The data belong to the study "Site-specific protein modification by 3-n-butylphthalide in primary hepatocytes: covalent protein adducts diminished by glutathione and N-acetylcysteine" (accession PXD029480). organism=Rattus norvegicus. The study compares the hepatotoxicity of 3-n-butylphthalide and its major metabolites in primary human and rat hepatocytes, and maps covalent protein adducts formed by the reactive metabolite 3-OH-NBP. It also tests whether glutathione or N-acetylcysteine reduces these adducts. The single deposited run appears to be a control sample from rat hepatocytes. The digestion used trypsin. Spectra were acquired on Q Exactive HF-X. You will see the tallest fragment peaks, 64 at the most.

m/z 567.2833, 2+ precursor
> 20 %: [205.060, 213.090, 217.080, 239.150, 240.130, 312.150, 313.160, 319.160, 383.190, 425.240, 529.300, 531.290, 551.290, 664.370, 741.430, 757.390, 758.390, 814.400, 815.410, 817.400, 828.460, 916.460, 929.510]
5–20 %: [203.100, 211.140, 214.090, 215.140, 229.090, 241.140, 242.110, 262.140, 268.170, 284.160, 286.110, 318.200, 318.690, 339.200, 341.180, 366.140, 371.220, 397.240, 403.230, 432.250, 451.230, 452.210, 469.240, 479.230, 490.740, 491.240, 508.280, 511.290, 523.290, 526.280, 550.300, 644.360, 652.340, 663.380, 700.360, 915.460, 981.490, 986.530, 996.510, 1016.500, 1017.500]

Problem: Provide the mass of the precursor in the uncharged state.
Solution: Result 1132.552 Da; calc: (m/z − 1.00728) × 2.

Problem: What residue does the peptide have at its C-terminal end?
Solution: R, arginine.

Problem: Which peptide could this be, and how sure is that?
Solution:
1) M[Oxidation]GTSPLQIDR: 0.99

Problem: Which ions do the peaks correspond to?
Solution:
m/z 371.220: y6^2+
m/z 403.230: y3
m/z 531.290: y4
m/z 741.430: y6
m/z 828.460: y7
m/z 929.510: y8
m/z 986.530: y9